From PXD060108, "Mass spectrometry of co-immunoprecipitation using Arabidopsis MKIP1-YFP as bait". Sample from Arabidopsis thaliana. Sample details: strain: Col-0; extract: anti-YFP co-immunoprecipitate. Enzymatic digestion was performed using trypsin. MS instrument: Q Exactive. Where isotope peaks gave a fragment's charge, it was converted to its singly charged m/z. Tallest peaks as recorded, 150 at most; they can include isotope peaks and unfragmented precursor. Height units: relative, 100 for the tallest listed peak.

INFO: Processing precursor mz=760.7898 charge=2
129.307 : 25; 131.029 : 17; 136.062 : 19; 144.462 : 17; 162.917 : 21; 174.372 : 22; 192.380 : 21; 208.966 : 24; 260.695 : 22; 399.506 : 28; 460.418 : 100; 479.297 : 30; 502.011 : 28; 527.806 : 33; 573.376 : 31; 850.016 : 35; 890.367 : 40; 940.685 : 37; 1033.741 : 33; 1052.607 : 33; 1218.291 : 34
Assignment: GLDDDDGDGDNNNGK, probability 0.60
Interpreted peaks: 890.367 (y9)